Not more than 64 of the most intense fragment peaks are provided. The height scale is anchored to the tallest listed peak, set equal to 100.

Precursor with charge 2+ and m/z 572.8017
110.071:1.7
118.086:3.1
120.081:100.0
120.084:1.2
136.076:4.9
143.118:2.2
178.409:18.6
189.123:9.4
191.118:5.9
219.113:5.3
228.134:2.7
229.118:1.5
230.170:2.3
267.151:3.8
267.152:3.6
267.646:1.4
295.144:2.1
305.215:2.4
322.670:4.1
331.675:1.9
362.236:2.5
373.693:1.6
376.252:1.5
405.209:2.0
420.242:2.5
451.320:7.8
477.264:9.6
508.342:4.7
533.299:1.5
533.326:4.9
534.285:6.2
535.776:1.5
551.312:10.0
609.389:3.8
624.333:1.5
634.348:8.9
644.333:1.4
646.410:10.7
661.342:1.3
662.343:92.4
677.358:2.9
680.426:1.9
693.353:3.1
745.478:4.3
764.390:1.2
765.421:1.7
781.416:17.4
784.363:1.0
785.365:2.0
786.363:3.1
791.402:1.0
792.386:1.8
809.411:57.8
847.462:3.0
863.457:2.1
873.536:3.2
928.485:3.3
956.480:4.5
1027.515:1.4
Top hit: [TMTpro]-GDGQFFAV
ID confidence: 0.99
Modifications: a TMTpro tag on the N-terminus
Elemental formula: C47[13C]7H78N10[15N]2O15
Theoretical neutral mass: 1143.5885 Da
Bonds covered: 7 of 7
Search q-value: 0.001
Protein: Elongator complex protein 1 (ELP1, O95163)
Position in protein: 202-209
Order not fixed by the main ion series: none
Peak labels: 118.086 (y1) | 120.081 (imm F) | 189.123 (y2) | 191.118 (int(FA-CO)) | 219.113 (int(FA)) | 267.151 (int(FF-CO)) | 295.144 (int(FF)) | 305.215 (whole tag) | 362.236 (b1) | 477.264 (b2) | 534.285 (b3) | 634.348 (a4) | 644.333 (b4-H2O) | 662.343 (b4) | 781.416 (a5) | 791.402 (b5-H2O) | 792.386 (b5-NH3) | 809.411 (b5) | 928.485 (a6) | 956.480 (b6) | 1027.515 (b7)

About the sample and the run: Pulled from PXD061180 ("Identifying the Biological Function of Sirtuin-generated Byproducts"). Taxonomy: Homo sapiens. Conditions of this sample: strain: HCT116; material: cell lysate; extract: soluble fraction after 48-58 °C heat gradient; multiplexed treatments: water control, O-acetyl-ADP-ribose, ADP-ribose, nicotinamide, NAD, AMP (1 mM each). Proteins were cut into peptides with trypsin. Recorded with HCD fragmentation (instrument: Orbitrap Fusion Lumos).